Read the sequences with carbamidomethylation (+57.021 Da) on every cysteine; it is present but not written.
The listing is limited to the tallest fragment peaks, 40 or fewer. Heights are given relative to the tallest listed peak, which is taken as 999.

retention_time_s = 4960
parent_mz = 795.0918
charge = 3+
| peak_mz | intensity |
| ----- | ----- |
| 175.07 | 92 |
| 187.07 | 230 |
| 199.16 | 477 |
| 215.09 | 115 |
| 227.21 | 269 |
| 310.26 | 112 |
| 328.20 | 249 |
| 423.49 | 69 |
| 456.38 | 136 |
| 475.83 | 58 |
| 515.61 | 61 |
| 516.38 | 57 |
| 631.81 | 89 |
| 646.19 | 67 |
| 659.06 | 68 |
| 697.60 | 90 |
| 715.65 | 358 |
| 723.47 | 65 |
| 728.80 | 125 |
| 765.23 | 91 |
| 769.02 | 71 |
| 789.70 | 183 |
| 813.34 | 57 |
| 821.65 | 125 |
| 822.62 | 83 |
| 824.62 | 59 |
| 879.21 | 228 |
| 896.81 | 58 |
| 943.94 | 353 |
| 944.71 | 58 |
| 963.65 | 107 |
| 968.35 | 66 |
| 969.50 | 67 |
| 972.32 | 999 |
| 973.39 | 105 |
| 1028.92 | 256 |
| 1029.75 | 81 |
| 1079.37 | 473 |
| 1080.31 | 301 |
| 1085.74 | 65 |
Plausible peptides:
1. LITIGEDLVNGAFEAPVESRPR, probability 0.99
Mods: none
Chemical formula: C105H171N29O34
Monoisotopic mass: 2382.2543 Da
Share of listed intensity explained: 66%
Backbone bonds with an ion: 11 of 21
Organism: Methylorubrum extorquens
Measured neutral mass: 2382.254 Da
Residues the ladder does not order: N10-E14, A15-S19, R20-P21
Peak assignments: y1+ 175.07 | a2+ 199.16 | y3++ 215.09 | b2+ 227.21 | b3-H2O+ 310.26 | b3+ 328.20 | y8++ 456.38 | y13++ 715.65 | y14++ 765.23 | y15++ 821.65 | y16++ 879.21 | y17++ 943.94 | b19-H2O++ 969.50 | y18++ 972.32 | y19++ 1028.92 | y20++ 1079.37

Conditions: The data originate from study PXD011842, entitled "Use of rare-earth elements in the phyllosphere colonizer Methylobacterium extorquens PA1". The sample originates from Methylorubrum extorquens PA1. Recorded for this sample: strain: PA1; material: bacterial cells. The proteins underwent trypsin digestion. Peptides were fragmented with HCD and the spectra were recorded on Orbitrap Fusion. Fragments were measured at unit resolution, so match them within 0.5 m/z.